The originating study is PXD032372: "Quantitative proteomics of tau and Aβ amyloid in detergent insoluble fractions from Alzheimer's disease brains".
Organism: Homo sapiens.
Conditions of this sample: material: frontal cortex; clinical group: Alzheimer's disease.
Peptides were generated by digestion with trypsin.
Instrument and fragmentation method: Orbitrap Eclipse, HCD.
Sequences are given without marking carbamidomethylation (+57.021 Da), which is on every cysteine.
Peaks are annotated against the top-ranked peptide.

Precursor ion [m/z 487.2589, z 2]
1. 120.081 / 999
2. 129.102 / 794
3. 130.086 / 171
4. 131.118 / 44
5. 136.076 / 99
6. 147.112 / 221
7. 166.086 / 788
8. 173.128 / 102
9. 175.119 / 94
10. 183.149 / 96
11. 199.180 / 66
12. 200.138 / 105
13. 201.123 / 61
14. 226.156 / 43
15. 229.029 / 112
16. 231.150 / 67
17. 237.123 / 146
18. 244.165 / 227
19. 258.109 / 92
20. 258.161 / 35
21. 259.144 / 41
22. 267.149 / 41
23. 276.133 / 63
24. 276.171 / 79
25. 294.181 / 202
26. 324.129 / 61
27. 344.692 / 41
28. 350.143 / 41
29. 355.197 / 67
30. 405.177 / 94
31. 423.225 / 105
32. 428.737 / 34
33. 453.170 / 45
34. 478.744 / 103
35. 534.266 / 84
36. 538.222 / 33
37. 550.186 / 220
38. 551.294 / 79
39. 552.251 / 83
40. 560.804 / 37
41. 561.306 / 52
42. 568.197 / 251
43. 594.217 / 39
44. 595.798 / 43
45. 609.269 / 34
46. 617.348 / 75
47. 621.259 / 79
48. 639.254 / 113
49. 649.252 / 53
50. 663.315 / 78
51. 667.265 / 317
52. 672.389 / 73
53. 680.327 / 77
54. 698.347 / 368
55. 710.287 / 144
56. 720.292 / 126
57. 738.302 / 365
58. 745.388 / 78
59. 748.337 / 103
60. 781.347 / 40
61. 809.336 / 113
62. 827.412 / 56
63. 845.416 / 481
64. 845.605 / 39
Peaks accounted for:
147.112: y1 +K
294.181: y2 +F
423.225: y3 +E
698.347: y5 +FQ
845.416: y6 +F
276.171: b2 +KF
551.294: b4 +FQ
680.327: b5 +E
827.412: b6 +F
129.102: y1-H2O
130.086: y1-NH3
258.161: b2-H2O
259.144: b2-NH3
534.266: b4-NH3
267.149: b4-H2O²⁺
663.315: b5-NH3
478.744: p-NH3²⁺
405.177: FQE internal
120.081: F immonium
Hits:
1. KFFQEFK (confidence 99%)
Theoretical neutral mass: 972.5069 Da
Precursor mass error: -3.8 ppm
Matched intensity: 45%
Bonds covered: 5 of 6
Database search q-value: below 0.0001
Source protein: UBX domain-containing protein 6 (UBXN6, Q9BZV1)
Order taken from the database: F3-Q4